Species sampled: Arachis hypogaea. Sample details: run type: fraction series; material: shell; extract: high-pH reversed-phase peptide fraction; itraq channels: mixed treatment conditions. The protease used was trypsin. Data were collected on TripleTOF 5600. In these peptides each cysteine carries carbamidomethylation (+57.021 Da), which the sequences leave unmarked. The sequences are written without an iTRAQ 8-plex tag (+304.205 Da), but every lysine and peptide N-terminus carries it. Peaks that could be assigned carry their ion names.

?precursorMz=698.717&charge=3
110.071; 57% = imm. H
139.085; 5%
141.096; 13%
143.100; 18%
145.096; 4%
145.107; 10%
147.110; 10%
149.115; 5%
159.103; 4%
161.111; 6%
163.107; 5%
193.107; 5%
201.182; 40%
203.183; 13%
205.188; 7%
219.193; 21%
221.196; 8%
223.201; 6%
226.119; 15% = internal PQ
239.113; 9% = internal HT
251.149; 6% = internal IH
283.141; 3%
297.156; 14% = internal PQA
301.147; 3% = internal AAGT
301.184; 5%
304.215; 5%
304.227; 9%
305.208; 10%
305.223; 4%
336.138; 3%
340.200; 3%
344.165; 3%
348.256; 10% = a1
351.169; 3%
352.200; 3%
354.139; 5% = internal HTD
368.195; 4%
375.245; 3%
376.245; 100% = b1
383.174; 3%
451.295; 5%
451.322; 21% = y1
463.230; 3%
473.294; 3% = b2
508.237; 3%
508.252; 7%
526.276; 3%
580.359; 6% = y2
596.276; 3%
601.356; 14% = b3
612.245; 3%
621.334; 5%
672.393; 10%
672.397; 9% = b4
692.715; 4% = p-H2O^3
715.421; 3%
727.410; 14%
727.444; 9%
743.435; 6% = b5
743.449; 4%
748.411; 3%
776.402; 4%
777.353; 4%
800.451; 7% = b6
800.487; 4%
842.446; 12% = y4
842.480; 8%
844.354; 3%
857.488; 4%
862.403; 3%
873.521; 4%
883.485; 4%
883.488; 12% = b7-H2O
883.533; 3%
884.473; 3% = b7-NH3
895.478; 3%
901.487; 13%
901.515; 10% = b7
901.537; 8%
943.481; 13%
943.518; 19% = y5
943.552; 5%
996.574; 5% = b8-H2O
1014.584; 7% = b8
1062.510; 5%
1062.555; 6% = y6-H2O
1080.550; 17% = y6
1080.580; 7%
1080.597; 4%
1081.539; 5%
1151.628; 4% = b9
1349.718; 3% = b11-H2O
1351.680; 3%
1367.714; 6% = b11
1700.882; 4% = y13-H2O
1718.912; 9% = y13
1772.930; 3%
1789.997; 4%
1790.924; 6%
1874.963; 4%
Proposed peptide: APQAAGTIHTDFEK, probability 0.99
Modifications: only the fixed ones | Elemental formula: C79[13C]14H148N24[15N]2O28 | Calculated mass: 2093.1367 Da | Protein match: Obg-like ATPase 1 (Ahy_B04g069871, A0A444ZDX5) | Position in protein: 326-339 | Organism: Arachis hypogaea | Observed mass: 2093.129 Da | Residues the ladder does not order: none